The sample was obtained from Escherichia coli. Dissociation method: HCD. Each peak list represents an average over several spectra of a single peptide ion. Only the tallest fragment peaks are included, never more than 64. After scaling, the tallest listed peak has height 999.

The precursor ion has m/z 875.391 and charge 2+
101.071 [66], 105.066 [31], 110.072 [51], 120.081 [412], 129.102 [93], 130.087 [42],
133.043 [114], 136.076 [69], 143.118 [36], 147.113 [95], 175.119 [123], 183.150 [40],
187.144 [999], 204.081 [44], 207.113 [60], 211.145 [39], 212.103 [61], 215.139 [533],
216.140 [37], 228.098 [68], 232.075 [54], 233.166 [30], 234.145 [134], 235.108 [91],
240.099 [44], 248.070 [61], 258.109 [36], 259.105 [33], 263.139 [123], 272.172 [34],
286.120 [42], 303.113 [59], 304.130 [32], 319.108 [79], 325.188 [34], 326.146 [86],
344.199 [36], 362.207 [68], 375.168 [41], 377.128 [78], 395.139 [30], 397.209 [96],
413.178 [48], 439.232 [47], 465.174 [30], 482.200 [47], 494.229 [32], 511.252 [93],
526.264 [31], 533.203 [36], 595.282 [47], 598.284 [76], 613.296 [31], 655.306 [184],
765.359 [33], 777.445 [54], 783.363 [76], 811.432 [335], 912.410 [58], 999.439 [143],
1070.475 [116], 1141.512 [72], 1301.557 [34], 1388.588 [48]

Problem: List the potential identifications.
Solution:
#1 TLFSC[Carbamidomethyl]AASEQGSNYSK 0.99

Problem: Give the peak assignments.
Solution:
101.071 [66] imm Q, 105.066 [31] none, 110.072 [51] none, 120.081 [412] imm F, 129.102 [93] y1-H2O, 130.087 [42] y1-NH3,
133.043 [114] imm C(cam), 136.076 [69] imm Y, 143.118 [36] none, 147.113 [95] y1, 175.119 [123] none, 183.150 [40] none,
187.144 [999] a2, 204.081 [44] internal C[Carbamidomethyl]A-CO, 207.113 [60] internal FS-CO, 211.145 [39] none, 212.103 [61] none, 215.139 [533] b2,
216.140 [37] b2 13C, 228.098 [68] none, 232.075 [54] internal C[Carbamidomethyl]A, 233.166 [30] none, 234.145 [134] y2, 235.108 [91] internal FS,
240.099 [44] internal EQ-H2O, 248.070 [61] internal SC[Carbamidomethyl], 258.109 [36] internal EQ, 259.105 [33] internal GSN, 263.139 [123] none, 272.172 [34] none,
286.120 [42] none, 303.113 [59] internal C[Carbamidomethyl]AA, 304.130 [32] none, 319.108 [79] internal SC[Carbamidomethyl]A, 325.188 [34] none, 326.146 [86] none,
344.199 [36] b3-H2O, 362.207 [68] b3, 375.168 [41] none, 377.128 [78] internal FSC[Carbamidomethyl]-H2O, 395.139 [30] internal FSC[Carbamidomethyl], 397.209 [96] y3,
413.178 [48] none, 439.232 [47] none, 465.174 [30] none, 482.200 [47] none, 494.229 [32] y4-NH3, 511.252 [93] y4,
526.264 [31] none, 533.203 [36] none, 595.282 [47] none, 598.284 [76] y5, 613.296 [31] none, 655.306 [184] y6,
765.359 [33] y7-H2O, 777.445 [54] none, 783.363 [76] y7, 811.432 [335] none, 912.410 [58] y8, 999.439 [143] y9,
1070.475 [116] y10, 1141.512 [72] y11, 1301.557 [34] none, 1388.588 [48] y13

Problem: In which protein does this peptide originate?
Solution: Dipeptide-binding protein (dppA, P23847), residues 446 to 461.

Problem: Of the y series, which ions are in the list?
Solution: y1, y2, y3, y4, y5, y6, y7, y8, y9, y10, y11 and y13.

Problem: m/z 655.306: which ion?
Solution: The peak at m/z 655.306 belongs to y6, i.e. the last 6 residues (GSNYSK), charge 1+.